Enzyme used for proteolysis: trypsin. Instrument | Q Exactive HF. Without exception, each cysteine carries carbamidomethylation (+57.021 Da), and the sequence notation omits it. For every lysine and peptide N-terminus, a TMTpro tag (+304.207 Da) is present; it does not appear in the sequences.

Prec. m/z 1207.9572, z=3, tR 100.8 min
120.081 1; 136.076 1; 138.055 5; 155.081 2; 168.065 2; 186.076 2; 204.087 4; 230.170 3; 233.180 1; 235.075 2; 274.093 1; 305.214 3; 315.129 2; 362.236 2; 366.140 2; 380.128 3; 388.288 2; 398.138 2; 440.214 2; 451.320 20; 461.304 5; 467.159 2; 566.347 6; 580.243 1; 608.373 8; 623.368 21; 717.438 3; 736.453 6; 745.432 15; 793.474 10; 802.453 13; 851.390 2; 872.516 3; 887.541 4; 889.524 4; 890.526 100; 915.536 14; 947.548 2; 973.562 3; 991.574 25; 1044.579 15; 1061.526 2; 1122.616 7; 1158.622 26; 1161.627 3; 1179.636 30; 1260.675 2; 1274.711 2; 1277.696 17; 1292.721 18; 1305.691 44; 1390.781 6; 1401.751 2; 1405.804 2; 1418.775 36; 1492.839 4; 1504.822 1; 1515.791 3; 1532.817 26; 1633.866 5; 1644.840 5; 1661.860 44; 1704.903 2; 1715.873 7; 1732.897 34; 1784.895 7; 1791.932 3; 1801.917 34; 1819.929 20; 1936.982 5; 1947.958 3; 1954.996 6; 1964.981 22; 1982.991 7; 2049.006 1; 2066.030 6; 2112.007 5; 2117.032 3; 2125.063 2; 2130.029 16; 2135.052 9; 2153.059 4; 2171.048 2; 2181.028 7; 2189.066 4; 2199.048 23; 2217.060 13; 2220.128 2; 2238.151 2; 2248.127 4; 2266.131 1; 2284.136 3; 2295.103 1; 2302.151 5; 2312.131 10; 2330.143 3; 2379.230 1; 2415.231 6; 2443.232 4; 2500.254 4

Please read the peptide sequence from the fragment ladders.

The precursor has m/z 1207.9572 and charge 3+, which gives a neutral mass of 3620.850 Da.

y ions in order from the C-terminus, measured from water plus a proton (19.018):
y1 451.320: +432.302 = K(+304.21)
y2 566.347: +115.027 = D
y3 623.368: +57.021 = G
y4 736.453: +113.085 = L/I
y5 793.474: +57.021 = G
y6 890.526: +97.052 = P
y7 991.574: +101.048 = T
y8 1122.616: +131.042 = M
y9 1179.636: +57.020 = G
y10 1292.721: +113.085 = L/I
y11 1405.804: +113.083 = L/I
y12 1492.839: +87.035 = S
Remaining mass between the last y ion and MH+: 2129.02 = an unresolved gap

b ladder, read from the N-terminal end, beginning with a proton (1.007):
b1 362.236: +361.229 = G with the terminal +304.21
b2 461.304: +99.068 = V
b3 608.373: +147.069 = F
b4 745.432: +137.059 = H
b5 802.453: +57.021 = G
b6 915.536: +113.083 = L/I
b7 1044.579: +129.043 = E
b8 1158.622: +114.043 = N
b9 1305.691: +147.069 = F
b10 1418.775: +113.084 = L/I
b11 1532.817: +114.042 = N
b12 1661.860: +129.043 = E
b13 1732.897: +71.037 = A
b14 1819.929: +87.032 = S
b15 1982.991: +163.062 = Y
b16 2130.029: +147.038 = M(+15.99)
b17 2217.060: +87.031 = S
b18 2330.143: +113.083 = L/I
b19 2443.232: +113.089 = L/I
b20 2500.254: +57.022 = G

Result: GVFHGIENFINEASYM(ox)SILGMTPGLGDK, 3620.850 Da (calculated). The steps do not tell L from I, so the letters chosen there are not shown by the ladders.

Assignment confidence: 99%
Peak labels:
mz,ion
120.081,Imm-F
136.076,Imm-Y
155.081,PG internal
235.075,M(ox)S internal
305.214,tag ion
315.129,NEA internal
362.236,b1
380.128,SYM(ox)-H2O internal
398.138,SYM(ox) internal
440.214,PGLGD internal
451.320,y1
461.304,b2
566.347,y2
608.373,b3
623.368,y3
717.438,a4
736.453,y4
745.432,b4
793.474,y5
802.453,b5
872.516,y6-H2O
887.541,a6
890.526,y6
915.536,b6
973.562,y7-H2O
991.574,y7
1044.579,b7
1122.616,y8
1158.622,b8
1161.627,y9-H2O
1179.636,y9
1274.711,y10-H2O
1277.696,a9
1292.721,y10
1305.691,b9
1390.781,a10
1401.751,b10-NH3
1405.804,y11
1418.775,b10
1492.839,y12
1504.822,a11
1515.791,b11-NH3
1532.817,b11
1633.866,a12
1644.840,b12-NH3
1661.860,b12
1704.903,a13
1715.873,b13-NH3
1732.897,b13
1791.932,a14
1801.917,b14-H2O
1819.929,b14
1954.996,a15
1964.981,b15-H2O
1982.991,b15
2066.030,b16-CH4SO
2112.007,b16-H2O
2130.029,b16
2153.059,b17-CH4SO
2189.066,a17
2199.048,b17-H2O
2217.060,b17
2302.151,a18
2312.131,b18-H2O
2330.143,b18
2379.230,b19-CH4SO
2415.231,a19
2443.232,b19
2500.254,b20